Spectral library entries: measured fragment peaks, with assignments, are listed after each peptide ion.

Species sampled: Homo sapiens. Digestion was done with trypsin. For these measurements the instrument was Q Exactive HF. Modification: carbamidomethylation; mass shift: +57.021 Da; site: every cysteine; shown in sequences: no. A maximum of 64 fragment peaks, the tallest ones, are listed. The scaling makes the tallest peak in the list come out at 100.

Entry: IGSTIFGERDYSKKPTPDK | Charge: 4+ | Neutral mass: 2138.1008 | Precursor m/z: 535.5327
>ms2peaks
1) 102.0558	5 <immonium E>
2) 116.0712	6
3) 120.0810	6 <immonium F>
4) 129.1023	70 <y1-H2O>
5) 130.0864	22 <y1-NH3>
6) 136.0758	9 <immonium Y>
7) 143.0817	5
8) 143.1181	16 <a2>
9) 145.0603	4 <int. GS>
10) 147.1130	26 <y1>
11) 169.1331	5
12) 171.1129	39 <b2>
13) 182.0939	4
14) 187.1444	24 <int. TI-CO>
15) 197.1280	7 <int. TI-H2O>
16) 203.3020	4
17) 208.5331	8
18) 210.0871	15
19) 215.1406	5 <int. TI>
20) 217.1374	25
21) 228.0973	38 <int. GST-H2O>
22) 235.3335	4
23) 244.1642	19
24) 245.1321	8
25) 246.1087	9 <int. GST>
26) 262.1423	7 <y2>
27) 275.9929	4
28) 284.1610	5
29) 295.1766	5
30) 299.0597	7
31) 323.1755	5
32) 341.1824	16 <b4-H2O>
33) 359.1924	67 <b4>
34) 411.1882	6 <int. PTPD>
35) 447.5536	5
36) 457.2191	5
37) 470.2224	5
38) 486.2720	7
39) 526.7511	4
40) 539.2847	9 <y5-H2O>
41) 557.2965	40 <y5>
42) 558.2904	7
43) 599.2864	7
44) 605.2791	6
45) 607.2838	8
46) 612.8386	4
47) 621.9918	7
48) 676.0136	7 <y18+++>
49) 760.8862	42 <y13++>
50) 769.3299	6
51) 770.3641	27
52) 825.4229	35 <y14-H2O++>
53) 834.4222	100 <y14++>
54) 882.4493	5 <b16-NH3++>
55) 890.9686	31 <b16++>
56) 941.4677	14
57) 956.4162	24
58) 983.4532	7
59) 1111.5476	10
60) 1291.6572	6
61) 1737.0645	5
Conf.: 0.99

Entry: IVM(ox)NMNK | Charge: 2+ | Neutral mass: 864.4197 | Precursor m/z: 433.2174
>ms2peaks
1) 103.0652	6
2) 110.0719	20
3) 120.0808	13
4) 129.1025	100 <y1-H2O>
5) 130.0865	34 <y1-NH3>
6) 136.0764	10
7) 147.1131	37 <y1>
8) 161.6155	5
9) 175.1195	20
10) 185.1649	62 <a2>
11) 213.1603	8 <b2>
12) 225.2215	6
13) 226.1185	10
14) 249.0961	8
15) 259.1648	10
16) 261.1568	22 <y2>
17) 262.0866	9 <int. M(ox)N>
18) 334.1952	6
19) 393.1238	6 <int. M(ox)NM>
20) 467.9037	6
21) 506.2426	10 <y4>
22) 589.2798	23 <y5-CH4SO>
23) 624.3046	5
24) 653.2724	46 <y5>
25) 688.3416	28 <y6-CH4SO>
26) 752.3395	13 <y6>
Conf.: 0.95
Other contenders: IVMNM(ox)NK (0.05)

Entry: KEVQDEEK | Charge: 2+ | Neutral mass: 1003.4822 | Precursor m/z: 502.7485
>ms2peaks
1) 102.0555	7 <immonium E>
2) 117.2705	5
3) 129.1026	100 <y1-H2O>
4) 130.0865	16 <y1-NH3>
5) 131.2119	4
6) 147.1133	29 <y1>
7) 152.1024	4
8) 175.1189	8
9) 176.8126	4
10) 208.9430	5
11) 228.1318	4
12) 240.1355	16 <b2-H2O>
13) 241.1161	4 <b2-NH3>
14) 241.7141	3
15) 244.0924	5 <int. QD>
16) 258.1440	24 <b2>
17) 276.1551	15 <y2>
18) 292.8002	4
19) 387.1873	9 <y3-H2O>
20) 405.1982	4 <y3>
21) 440.1949	6
22) 449.1982	5
23) 485.2490	4
24) 494.2373	20 <parent-NH3++>
25) 520.2233	14 <y4>
26) 600.3005	7 <b5>
27) 631.2613	4 <y5-NH3>
28) 647.3517	4
29) 648.2817	7 <y5>
30) 681.7502	4
31) 735.0662	4
32) 747.3582	42 <y6>
33) 760.4257	5
34) 858.3881	17 <b7>
35) 876.3951	37 <y7>
Conf.: 0.99

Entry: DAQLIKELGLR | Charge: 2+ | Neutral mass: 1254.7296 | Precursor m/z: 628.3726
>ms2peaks
1) 101.0708	59 <immonium Q>
2) 107.9870	7
3) 110.0713	11
4) 120.0805	51
5) 129.1021	66
6) 130.0856	14
7) 136.0750	13
8) 143.1172	8
9) 147.1121	16
10) 159.0756	31 <a2>
11) 159.0904	11
12) 175.1181	17 <y1>
13) 183.1502	8
14) 187.0703	41 <b2>
15) 187.1428	14
16) 200.1030	10 <int. AQ>
17) 204.0971	16
18) 215.1404	9
19) 242.1503	11 <int. QL>
20) 258.1438	8 <int. KE>
21) 315.1284	69 <b3>
22) 428.2137	45 <b4>
23) 458.3049	33 <y4>
24) 471.3098	9 <y8++>
25) 535.3448	9 <y9++>
26) 549.7905	9
27) 568.5419	10
28) 570.8611	17 <y10++>
29) 574.6127	7
30) 587.3456	48 <y5>
31) 664.3220	13
32) 715.4431	100 <y6>
33) 828.5262	98 <y7>
34) 941.6028	48 <y8>
Conf.: 0.99